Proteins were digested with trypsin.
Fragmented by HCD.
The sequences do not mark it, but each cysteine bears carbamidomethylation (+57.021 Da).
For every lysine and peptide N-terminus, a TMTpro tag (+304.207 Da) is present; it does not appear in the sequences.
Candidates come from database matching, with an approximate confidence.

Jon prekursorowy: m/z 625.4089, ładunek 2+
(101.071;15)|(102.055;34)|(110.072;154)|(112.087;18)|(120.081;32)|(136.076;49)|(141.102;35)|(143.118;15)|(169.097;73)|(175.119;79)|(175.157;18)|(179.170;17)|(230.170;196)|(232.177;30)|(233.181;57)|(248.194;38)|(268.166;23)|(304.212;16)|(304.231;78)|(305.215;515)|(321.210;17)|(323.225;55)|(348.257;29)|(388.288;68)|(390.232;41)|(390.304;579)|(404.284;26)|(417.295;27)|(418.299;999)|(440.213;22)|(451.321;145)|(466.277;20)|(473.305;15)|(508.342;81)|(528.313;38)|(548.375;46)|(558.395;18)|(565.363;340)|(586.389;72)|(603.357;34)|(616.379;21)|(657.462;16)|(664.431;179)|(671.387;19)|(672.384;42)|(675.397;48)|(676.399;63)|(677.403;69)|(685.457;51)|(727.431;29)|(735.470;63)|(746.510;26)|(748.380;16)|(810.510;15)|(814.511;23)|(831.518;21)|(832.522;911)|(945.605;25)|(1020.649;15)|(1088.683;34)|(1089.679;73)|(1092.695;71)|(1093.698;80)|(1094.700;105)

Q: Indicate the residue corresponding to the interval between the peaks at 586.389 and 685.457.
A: A residue mass of 99.068, that of valine (V), matches the observed gap of 99.068.

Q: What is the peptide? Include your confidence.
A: IPAVGGK
Certainty: 99%

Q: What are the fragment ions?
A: [(418.299, "b1"), (832.522, "y6"), (390.304, "a1"), (305.215, "cleaved tag"), (565.363, "y3"), (664.431, "y4"), (451.321, "y1"), (508.342, "y2"), (169.097, "internal-PA"), (586.389, "b3"), (735.470, "y5"), (685.457, "b4"), (141.102, "internal-PA-CO"), (268.166, "internal-PAV"), (558.395, "a3"), (657.462, "a4")]

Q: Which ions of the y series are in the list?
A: y1, y2, y3, y4, y5 and y6.

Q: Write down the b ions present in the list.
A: b1, b3 and b4.